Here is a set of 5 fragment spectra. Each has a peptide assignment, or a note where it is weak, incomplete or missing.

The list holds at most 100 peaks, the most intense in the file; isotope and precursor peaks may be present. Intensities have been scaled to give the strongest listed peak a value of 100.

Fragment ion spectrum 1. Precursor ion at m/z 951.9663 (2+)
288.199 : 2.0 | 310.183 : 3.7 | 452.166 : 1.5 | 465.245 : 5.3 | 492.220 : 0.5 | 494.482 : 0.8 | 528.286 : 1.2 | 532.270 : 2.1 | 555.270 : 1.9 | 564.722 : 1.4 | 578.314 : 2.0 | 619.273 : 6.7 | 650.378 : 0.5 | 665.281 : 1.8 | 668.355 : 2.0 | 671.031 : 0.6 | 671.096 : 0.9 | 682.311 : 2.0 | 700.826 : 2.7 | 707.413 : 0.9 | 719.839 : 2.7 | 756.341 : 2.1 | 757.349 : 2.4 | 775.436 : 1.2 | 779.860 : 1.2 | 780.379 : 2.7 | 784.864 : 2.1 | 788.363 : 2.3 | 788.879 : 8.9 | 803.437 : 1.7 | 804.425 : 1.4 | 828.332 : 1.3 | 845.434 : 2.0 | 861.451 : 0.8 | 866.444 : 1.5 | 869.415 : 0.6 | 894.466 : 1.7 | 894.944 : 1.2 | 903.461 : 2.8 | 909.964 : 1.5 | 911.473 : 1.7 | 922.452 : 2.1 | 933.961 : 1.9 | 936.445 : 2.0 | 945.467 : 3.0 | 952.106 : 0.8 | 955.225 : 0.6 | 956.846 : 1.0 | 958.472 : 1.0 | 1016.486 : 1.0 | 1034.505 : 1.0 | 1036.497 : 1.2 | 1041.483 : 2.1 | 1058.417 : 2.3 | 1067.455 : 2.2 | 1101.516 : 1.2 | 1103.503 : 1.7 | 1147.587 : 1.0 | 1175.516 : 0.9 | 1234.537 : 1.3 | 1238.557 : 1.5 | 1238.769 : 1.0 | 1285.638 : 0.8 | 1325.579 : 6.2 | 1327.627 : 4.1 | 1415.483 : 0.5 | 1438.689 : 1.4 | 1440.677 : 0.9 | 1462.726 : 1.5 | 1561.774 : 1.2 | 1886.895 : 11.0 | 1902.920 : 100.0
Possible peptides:
#1 DLVHLSHTMLHGDGTNR - very high, 99%
PTMs: none; Calculated monoisotopic mass: 1901.9166 Da; Bond coverage: 11 of 16; From protein: Carnitine O-palmitoyltransferase 2, mitochondrial (Cpt2, P52825); Taxon: Mus musculus; Neutral mass: 1901.918 Da
Peak assignments:
precursor+	1902.920
y(6)+	619.273
y(12)+	1325.579
b(4)+	465.245
b(8)+	903.461
y(13)++	719.839
b(14)++	757.349
y(14)++	788.363
y(7)+	756.341
y(16)++	894.466
y(11)+	1238.557
y(13)+	1438.689
y(14)-NH3++	779.860
y(10)+	1101.516
b(10)+	1147.587
b(9)+	1034.505
b(9)-H2O+	1016.486
y(8)+	869.415
y(9)-NH3++	492.220

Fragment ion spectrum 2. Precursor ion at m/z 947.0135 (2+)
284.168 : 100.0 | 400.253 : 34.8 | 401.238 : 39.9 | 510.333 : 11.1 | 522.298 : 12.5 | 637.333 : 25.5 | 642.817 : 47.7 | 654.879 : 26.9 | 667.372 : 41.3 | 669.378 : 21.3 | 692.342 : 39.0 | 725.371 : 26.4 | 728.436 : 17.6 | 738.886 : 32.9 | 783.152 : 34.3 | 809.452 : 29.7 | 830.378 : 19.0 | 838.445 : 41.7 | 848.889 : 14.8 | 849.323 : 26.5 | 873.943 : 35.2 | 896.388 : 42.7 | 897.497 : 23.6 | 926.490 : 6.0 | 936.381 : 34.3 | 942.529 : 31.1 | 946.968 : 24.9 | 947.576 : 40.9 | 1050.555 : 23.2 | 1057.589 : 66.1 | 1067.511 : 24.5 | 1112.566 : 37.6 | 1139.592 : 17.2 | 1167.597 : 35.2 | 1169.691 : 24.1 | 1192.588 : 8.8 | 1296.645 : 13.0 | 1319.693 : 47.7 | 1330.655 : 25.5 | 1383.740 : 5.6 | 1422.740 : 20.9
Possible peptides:
#1 VTSIADHLNVDFALIHK - high, 90%
PTMs: none; Calculated monoisotopic mass: 1892.0156 Da; Bond coverage: 7 of 16; From protein: ribose-phosphate diphosphokinase (Prps1l1, Q32M04); Taxon: Mus musculus; Neutral mass: 1892.012 Da
Peak assignments:
y(2)+	284.168
y(15)-NH3++	838.445
b(4)+	401.238
b(13)++	692.342
b(16)++	873.943
y(8)+	942.529
b(10)+	1050.555
y(6)+	728.436
y(4)+	510.333

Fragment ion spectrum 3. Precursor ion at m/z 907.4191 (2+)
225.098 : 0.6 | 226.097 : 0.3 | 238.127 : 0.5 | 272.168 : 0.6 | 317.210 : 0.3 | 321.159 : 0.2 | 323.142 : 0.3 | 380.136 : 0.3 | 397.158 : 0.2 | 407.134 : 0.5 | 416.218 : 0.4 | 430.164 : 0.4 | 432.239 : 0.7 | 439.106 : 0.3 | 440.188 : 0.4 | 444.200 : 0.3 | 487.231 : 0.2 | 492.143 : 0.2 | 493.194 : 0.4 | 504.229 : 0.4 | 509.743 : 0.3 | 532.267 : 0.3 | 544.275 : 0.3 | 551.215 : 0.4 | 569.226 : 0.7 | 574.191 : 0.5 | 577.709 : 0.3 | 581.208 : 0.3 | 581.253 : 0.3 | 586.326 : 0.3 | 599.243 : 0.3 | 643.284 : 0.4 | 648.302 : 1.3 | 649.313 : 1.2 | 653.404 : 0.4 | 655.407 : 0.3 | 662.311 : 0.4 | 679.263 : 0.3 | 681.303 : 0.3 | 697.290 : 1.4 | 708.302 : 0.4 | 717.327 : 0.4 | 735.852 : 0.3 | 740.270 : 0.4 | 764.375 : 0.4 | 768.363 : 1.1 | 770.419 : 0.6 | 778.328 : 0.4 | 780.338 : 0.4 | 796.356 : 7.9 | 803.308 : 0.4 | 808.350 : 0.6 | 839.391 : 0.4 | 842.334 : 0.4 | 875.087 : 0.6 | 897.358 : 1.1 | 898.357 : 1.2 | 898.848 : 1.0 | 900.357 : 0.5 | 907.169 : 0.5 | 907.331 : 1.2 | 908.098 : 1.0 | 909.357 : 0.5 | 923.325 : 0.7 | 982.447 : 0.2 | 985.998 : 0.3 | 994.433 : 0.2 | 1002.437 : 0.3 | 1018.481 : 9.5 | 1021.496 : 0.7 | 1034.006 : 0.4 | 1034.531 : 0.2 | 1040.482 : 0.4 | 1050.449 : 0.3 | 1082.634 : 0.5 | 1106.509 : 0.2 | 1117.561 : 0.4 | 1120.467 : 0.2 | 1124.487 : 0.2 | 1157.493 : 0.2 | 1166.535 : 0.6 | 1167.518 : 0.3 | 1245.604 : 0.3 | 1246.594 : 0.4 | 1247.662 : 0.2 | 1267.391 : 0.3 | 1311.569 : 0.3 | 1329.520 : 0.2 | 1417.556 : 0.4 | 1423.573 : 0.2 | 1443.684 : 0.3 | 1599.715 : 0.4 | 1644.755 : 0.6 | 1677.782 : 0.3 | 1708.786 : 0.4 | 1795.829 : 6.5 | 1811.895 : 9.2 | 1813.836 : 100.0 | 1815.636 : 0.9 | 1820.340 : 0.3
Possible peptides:
#1 HSQSEQVPLC[Carbamidomethyl]PTGMSR - low, 60%
Neutral mass: 1812.824 Da
Peak assignments:
precursor+	1813.836
y(9)+	1018.481
b(7)+	796.356
b(6)+	697.290
y(6)+	648.302
a(7)+	768.363
b(5)+	569.226
b(10)+	1166.535
y(7)+	808.350
b(2)+	225.098
b(4)+	440.188
y(10)+	1117.561
b(5)-H2O+	551.215
y(11)+	1245.604
y(9)++	509.743
y(13)-H2O+	1443.684

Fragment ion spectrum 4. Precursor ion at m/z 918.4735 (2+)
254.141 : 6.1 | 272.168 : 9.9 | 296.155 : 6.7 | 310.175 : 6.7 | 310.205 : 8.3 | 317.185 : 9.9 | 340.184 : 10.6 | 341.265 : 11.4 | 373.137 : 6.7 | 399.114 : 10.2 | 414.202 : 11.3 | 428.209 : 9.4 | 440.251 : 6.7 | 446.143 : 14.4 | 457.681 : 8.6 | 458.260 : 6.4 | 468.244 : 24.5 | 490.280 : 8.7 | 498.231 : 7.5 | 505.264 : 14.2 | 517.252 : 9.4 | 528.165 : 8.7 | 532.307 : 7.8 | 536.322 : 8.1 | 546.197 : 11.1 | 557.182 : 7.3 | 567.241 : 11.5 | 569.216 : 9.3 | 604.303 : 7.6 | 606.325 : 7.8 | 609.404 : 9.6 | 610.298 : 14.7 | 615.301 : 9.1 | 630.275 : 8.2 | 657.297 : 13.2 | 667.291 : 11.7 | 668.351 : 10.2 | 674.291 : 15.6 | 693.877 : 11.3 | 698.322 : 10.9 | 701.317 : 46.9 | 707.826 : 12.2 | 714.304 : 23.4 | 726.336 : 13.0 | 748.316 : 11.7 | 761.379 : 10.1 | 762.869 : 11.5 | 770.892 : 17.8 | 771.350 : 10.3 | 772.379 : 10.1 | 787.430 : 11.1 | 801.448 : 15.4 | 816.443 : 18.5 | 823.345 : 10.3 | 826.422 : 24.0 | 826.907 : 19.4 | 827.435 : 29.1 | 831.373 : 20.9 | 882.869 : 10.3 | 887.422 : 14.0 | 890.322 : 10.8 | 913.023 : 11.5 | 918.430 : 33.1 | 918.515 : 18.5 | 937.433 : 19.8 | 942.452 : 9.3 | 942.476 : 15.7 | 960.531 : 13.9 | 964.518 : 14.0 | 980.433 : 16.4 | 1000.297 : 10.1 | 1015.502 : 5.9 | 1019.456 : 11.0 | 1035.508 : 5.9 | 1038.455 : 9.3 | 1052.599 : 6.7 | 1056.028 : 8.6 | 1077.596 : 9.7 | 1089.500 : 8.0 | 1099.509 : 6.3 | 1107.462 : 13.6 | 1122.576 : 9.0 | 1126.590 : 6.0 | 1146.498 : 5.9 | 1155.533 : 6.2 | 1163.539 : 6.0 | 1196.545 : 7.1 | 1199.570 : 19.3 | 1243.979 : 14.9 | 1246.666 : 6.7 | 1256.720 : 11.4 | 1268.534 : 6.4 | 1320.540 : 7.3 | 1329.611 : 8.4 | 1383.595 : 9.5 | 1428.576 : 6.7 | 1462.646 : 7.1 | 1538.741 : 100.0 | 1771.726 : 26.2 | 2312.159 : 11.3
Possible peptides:
#1 ALLPLEQELQADGDAPR - high, 90%
PTMs: none; Calculated monoisotopic mass: 1834.9425 Da; Bond coverage: 7 of 16; From protein: Peroxisome biogenesis factor 10 (Pex10, B1AUE5); Taxon: Mus musculus; Neutral mass: 1834.932 Da
Peak assignments:
y(14)+	1538.741
y(7)+	701.317
y(15)++	826.422
y(11)+	1199.570
y(9)+	942.476
y(2)+	272.168
y(6)+	630.275
y(5)-NH3+	498.231

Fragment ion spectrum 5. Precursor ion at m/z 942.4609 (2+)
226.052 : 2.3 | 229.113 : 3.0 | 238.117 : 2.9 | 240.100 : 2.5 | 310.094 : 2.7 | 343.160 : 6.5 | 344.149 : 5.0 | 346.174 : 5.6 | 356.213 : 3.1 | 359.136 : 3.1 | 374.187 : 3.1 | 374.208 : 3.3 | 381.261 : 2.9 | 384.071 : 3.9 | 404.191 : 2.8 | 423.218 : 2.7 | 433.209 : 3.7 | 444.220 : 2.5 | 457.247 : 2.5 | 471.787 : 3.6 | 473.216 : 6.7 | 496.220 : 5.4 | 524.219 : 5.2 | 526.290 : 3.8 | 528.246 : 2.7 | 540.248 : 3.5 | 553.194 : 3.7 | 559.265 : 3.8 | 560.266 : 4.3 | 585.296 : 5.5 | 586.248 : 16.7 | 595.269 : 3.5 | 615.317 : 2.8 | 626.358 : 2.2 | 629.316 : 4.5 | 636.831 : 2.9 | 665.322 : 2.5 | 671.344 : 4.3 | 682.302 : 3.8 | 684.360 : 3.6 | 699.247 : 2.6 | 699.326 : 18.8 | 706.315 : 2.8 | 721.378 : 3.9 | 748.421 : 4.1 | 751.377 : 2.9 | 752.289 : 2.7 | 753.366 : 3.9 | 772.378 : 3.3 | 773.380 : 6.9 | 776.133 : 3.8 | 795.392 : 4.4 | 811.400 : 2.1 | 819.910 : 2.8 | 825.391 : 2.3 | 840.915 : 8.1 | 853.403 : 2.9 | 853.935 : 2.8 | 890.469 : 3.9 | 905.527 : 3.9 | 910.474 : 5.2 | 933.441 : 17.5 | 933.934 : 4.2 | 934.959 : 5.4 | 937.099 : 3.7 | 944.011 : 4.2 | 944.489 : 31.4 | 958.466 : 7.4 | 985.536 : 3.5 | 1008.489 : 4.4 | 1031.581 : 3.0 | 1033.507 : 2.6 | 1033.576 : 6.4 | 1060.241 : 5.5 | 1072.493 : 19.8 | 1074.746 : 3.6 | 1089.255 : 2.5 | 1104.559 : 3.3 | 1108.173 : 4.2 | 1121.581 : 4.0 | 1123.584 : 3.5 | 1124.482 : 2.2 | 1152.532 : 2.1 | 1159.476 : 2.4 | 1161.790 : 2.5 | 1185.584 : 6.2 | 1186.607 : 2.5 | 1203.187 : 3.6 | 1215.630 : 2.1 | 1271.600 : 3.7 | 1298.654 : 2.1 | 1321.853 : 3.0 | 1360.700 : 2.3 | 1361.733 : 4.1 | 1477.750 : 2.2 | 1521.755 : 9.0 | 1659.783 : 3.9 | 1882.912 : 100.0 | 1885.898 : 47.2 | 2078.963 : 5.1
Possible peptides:
#1 NDIENILNWNVM[Oxidation]QHK - very high, 99%
PTMs: oxidation on M12; Calculated monoisotopic mass: 1882.8996 Da; Bond coverage: 7 of 14; From protein: Cytoplasmic aconitate hydratase (Aco1, P28271); Taxon: Mus musculus; Neutral mass: 1882.907 Da
Peak assignments:
y(8)+	1072.493
b(6)+	699.326
precursor-H2O++	933.441
b(5)+	586.248
y(7)+	958.466
b(3)+	343.160
y(9)+	1185.584
b(7)-NH3+	795.392
y(9)-CH4SO+	1121.581
y(4)+	559.265
b(6)-NH3+	682.302
y(6)+	772.378
y(8)-NH3++	528.246
y(12)-CH4SO+	1477.750
y(10)+	1298.654

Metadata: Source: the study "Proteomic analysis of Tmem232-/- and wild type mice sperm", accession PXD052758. The biological source of the sample is Mus musculus. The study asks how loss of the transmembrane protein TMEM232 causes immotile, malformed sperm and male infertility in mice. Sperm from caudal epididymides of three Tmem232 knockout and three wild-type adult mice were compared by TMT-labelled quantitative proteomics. Protein digestion was performed with trypsin. The spectra were recorded on timsTOF Pro. Where isotope peaks gave a fragment's charge, it was converted to its singly charged m/z.